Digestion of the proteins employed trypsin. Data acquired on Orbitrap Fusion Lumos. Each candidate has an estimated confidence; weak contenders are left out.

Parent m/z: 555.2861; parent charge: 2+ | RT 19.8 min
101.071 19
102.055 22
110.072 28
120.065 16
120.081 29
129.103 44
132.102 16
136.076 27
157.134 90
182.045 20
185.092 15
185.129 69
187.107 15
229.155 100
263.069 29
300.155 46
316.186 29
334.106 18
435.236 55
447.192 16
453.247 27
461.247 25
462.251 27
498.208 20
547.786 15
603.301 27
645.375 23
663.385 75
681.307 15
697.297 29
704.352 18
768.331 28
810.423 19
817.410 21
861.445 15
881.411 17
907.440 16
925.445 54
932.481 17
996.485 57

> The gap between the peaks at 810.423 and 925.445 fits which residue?
They sit 115.022 apart, and that matches aspartate (D) (residue mass 115.027).

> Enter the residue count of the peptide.
Peptide length = 10 residues.

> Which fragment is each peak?
mz,ion
110.072,imm. H
132.102,y1
157.134,a2
185.092,int SP
185.129,b2
229.155,y2
263.069,int DM[+15.9949]
300.155,b3
316.186,y3
334.106,int ADM[+15.9949]
435.236,y4-H2O
447.192,b4
453.247,y4
645.375,y6-H2O
663.385,y6
810.423,y7
861.445,y8-CH4SO
881.411,b8
907.440,y8-H2O
925.445,y8
932.481,y9-CH4SO
996.485,y9

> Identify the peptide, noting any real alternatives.
IADM[+15.9949]PLHSPL - 99%